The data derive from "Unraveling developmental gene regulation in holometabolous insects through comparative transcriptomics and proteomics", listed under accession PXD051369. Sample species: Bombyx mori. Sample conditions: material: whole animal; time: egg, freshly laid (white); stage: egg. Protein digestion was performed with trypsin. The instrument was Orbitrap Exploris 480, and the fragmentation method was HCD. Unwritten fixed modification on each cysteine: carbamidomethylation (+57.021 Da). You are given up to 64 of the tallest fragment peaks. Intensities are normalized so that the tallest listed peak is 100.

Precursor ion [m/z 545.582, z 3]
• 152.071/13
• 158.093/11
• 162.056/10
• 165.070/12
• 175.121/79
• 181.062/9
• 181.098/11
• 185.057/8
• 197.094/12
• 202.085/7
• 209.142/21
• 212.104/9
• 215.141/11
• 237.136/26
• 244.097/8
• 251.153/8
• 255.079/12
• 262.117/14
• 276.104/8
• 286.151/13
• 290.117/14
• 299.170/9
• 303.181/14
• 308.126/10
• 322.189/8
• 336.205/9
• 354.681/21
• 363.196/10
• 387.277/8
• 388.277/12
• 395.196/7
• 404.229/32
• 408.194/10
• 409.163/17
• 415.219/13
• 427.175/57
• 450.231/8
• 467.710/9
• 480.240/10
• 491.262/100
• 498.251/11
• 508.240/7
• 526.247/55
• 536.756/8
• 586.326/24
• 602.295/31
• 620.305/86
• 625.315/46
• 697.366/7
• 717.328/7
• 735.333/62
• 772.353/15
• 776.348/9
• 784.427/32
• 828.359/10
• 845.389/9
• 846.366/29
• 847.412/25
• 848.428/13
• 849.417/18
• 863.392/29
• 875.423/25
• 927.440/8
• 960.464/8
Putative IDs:
1. SW(+15.99)HVVM(+15.99)QDESTQR	possible
2. SWH(+15.99)VVM(+15.99)QDESTQR	unlikely
Observed mass: 1633.724 Da
What each peak is, taking the likeliest candidate:
- y1-NH3+, 158.093
- y1+, 175.121
- int HV-CO, 209.142
- int HV, 237.136
- int QD, 244.097
- int M(+15.99)Q, 276.104
- y2-NH3+, 286.151
- b2+, 290.117
- y2+, 303.181
- int HVV, 336.205
- y3+, 404.229
- b3-H2O+, 409.163
- b3+, 427.175
- y4+, 491.262
- a4+, 498.251
- b4-H2O+, 508.240
- b4+, 526.247
- y5-H2O+, 602.295
- y5+, 620.305
- b5+, 625.315
- y6-H2O+, 717.328
- y6+, 735.333
- b6+, 772.353
- y7-H2O+, 845.389
- y7-NH3+, 846.366
- y7+, 863.392